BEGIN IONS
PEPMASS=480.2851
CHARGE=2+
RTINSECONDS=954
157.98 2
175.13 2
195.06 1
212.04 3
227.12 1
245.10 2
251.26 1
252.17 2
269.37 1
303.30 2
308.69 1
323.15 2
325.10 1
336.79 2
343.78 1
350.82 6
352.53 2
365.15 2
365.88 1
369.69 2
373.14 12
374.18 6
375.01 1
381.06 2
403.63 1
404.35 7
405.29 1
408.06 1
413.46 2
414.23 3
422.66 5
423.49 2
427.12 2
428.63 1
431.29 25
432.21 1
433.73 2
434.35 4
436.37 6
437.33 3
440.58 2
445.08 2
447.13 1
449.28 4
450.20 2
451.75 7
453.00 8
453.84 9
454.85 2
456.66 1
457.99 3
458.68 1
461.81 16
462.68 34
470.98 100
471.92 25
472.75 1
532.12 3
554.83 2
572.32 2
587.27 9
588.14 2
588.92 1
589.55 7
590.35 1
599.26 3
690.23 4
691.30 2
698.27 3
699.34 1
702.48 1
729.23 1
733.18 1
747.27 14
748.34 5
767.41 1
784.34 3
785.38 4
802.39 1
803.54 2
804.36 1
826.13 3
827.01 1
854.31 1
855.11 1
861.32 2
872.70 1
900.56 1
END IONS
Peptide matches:
#1 RTDLIVSR, 0.95
Modified residues: none; Elemental formula: C40H74N14O13; Intensity explained: 31%; Cleavages seen: 4 of 7; Protein: UDP-N-acetylglucosamine--N-acetylmuramyl-(pentapeptide) pyrophosphoryl-undecaprenol N-acetylglucosamine transferase (murG, A0A2T5IR28); Measured neutral mass: 958.556 Da
Assigned peaks: [(470.98, "p-H2O²⁺"), (373.14, "b3"), (587.27, "y5"), (698.27, "b6"), (599.26, "b5"), (175.13, "y1"), (588.14, "y5 iso1"), (699.34, "b6 iso1")]

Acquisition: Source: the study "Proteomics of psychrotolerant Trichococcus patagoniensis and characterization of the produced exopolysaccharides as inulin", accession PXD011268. The sample derives from Trichococcus patagoniensis. The digest was prepared with trypsin. Instrument = LTQ Orbitrap; fragmentation = CID. Fragment m/z values are accurate only to about 0.5.